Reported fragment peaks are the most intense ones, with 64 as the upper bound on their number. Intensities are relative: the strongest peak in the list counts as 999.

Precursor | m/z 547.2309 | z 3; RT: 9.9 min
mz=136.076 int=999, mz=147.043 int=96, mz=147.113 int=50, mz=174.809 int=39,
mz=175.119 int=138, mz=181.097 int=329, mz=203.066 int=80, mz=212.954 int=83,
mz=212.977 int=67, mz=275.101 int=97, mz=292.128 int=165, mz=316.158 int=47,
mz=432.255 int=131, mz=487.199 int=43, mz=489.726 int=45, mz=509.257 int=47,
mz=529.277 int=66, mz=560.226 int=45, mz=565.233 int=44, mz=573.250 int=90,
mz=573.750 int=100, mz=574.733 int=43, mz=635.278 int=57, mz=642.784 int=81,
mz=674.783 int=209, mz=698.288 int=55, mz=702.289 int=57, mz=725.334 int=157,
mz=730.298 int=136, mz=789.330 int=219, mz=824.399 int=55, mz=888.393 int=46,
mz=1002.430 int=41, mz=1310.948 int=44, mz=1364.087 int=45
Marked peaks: Imm-Y 136.076, y1+ 175.119, SD internal 203.066, b2-NH3+ 275.101, b2+ 292.128, y4-CH4SO+ 509.257, y10-NH3++ 565.233, y4+ 573.250, y10++ 573.750, y12-CH4SO++ 642.784, y12++ 674.783, y5+ 702.289, y6-CH4SO+ 725.334, y13-NH3++ 730.298, y6+ 789.330, y7-CH4SO+ 824.399, y7+ 888.393, y8+ 1002.430
Candidates:
1) YQSDSGNVSENHM[+15.9949]R (99%)
Formula: C64H98N22O27S
Monoisotopic mass: 1638.6692 Da
Error: +1.0 ppm
Backbone bonds with an ion: 8 of 13
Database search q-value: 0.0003
Protein match: Cytochrome P450 20A1 (CYP20A1, Q5E980)
Protein's organism: Bos taurus
Neutral mass: 1638.671 Da
Residues the ladder does not order: Y1-Q2, S3-D4, S5-G6, N11-M13

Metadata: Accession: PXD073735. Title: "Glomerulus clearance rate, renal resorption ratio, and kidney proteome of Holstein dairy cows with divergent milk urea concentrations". The sample was sourced from Bos taurus. Sample details: strain: German Holstein; material: kidney cortex and medulla; medium: total mixed ration, 15% crude protein. Protein cleavage by trypsin. Tandem mass spectra were obtained on Q Exactive HF.